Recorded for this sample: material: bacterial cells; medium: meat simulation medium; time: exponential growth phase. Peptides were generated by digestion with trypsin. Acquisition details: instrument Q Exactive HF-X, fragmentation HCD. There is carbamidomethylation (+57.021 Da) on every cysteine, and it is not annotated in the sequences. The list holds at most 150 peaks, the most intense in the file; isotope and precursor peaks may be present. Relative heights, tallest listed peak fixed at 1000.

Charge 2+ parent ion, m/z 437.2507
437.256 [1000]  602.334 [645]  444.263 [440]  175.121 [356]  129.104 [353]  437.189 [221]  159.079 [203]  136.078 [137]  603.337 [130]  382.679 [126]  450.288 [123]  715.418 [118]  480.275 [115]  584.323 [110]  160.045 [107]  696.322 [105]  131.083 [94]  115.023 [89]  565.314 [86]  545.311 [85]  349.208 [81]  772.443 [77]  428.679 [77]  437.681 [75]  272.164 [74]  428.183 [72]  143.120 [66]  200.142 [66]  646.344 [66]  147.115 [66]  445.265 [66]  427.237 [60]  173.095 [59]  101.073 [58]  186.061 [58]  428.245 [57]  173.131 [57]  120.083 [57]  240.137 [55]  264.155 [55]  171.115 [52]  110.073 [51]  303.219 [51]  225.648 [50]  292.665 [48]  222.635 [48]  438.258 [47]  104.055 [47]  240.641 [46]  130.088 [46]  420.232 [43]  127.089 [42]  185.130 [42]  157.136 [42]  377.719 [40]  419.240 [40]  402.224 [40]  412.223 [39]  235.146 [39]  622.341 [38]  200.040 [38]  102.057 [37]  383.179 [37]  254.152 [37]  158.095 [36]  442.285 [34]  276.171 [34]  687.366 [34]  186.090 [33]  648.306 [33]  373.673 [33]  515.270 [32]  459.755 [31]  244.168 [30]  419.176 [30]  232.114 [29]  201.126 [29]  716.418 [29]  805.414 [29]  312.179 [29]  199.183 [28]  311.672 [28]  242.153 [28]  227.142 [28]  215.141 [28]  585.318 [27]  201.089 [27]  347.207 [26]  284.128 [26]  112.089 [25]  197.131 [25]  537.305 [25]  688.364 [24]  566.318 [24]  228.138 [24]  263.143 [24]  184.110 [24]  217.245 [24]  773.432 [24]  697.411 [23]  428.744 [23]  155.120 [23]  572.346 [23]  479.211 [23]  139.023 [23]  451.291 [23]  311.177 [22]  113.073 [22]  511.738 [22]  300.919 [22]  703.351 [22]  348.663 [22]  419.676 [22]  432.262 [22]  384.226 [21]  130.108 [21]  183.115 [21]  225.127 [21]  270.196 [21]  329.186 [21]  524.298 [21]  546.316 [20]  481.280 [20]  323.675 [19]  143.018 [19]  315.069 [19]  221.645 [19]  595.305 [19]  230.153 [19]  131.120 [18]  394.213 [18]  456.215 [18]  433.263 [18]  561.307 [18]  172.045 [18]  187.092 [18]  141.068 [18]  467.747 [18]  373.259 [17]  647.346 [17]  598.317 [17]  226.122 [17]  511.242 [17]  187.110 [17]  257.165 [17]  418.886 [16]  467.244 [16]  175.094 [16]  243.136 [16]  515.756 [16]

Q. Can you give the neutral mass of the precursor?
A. Applying (m/z − 1.00728) × 2 yields 872.487 Da.

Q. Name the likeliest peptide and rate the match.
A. TGLGTPATR
Estimated confidence: 99%

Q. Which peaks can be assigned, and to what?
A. 175.12 y1, 276.17 y2, 347.21 y3, 444.26 y4, 222.64 y4++, 545.31 y5, 602.33 y6, 715.42 y7, 772.44 y8, 159.08 b2, 272.16 b3, 329.19 b4, 158.10 y1-NH3, 427.24 y4-NH3, 264.16 y5-H2O++, 584.32 y6-H2O, 292.67 y6-H2O++, 697.41 y7-H2O, 349.21 y7-H2O++, 377.72 y8-H2O++, 141.07 b2-H2O, 254.15 b3-H2O, 311.18 b4-H2O, 412.22 b5-H2O, 131.08 a2, 244.17 a3, 143.12 int GL-CO, 171.12 int GL, 173.10 int AT, 228.14 int GLG, 112.09 immonium R-NH3, 445.27 y4 M+1, 546.32 y5 M+1, 603.34 y6 M+1, 716.42 y7 M+1